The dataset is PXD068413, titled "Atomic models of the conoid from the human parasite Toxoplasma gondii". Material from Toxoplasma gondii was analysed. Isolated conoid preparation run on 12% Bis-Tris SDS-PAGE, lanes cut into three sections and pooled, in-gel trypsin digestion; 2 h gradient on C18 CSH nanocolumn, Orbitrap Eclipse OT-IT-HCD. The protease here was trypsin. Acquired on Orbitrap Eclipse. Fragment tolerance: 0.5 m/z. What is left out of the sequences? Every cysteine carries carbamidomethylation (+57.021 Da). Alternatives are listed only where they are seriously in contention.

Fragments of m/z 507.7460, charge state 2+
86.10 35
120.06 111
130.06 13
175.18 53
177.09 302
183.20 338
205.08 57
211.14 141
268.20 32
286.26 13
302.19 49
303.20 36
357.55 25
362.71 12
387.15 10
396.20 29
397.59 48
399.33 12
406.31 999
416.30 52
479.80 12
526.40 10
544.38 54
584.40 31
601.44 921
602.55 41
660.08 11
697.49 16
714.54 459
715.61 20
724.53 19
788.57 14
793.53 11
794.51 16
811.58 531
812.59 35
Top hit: GENDAGGLPGK, 45%; alternatively EPEGPVSSGR, 5%
Precursor neutral mass: 1013.477 Da
Marked peaks under the best match: {"b7": 601.44, "b9": 811.58, "y8": 714.54, "b6": 544.38, "b4": 416.30, "b7 iso1": 602.55, "b9 iso1": 812.59, "b7-NH3": 584.40, "y8 iso1": 715.61, "b9-NH3": 794.51, "b4-NH3": 399.33, "b9-H2O": 793.53, "b6-H2O": 526.40}